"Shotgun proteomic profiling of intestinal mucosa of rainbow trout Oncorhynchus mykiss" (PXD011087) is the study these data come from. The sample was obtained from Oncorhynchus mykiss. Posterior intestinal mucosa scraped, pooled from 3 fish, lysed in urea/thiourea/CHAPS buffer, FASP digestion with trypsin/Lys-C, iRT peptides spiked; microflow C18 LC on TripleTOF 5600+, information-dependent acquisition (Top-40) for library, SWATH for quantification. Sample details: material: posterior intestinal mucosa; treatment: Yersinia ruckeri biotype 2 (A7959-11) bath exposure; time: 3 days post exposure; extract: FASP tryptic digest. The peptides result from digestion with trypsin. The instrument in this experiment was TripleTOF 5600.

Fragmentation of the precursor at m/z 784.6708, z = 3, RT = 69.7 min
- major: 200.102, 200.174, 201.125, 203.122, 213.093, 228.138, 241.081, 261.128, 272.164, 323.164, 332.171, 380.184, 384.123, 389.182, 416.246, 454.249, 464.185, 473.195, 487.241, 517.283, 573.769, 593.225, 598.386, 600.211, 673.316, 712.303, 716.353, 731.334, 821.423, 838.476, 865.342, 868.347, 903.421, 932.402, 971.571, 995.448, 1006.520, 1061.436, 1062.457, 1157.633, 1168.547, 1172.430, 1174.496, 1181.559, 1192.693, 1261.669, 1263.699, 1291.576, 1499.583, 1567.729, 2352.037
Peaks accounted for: 712.303 = y5, 932.402 = y7 +GY, 1061.436 = y8 +E, 261.128 = b2 +(+42.01)-AF, 389.182 = b4 +AG, 517.283 = b5 +K, 1291.576 = b11, 573.769 = b10-NH3^2, 2352.037 = precursor
Assignment: (+42.01)-AFAGKWETETQEGYEEFC(+57.02)K
Match confidence: 90%
Other candidates: none close
Mods: acetylation on the N-terminus and carbamidomethylation on C18; Formula: C105H146N24O36S; Calculated mass: 2351.0052 Da; Precursor error: -6.2 ppm; Share of listed intensity explained: 24%; Bonds covered: 6 of 18; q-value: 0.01; Neutral mass: 2350.991 Da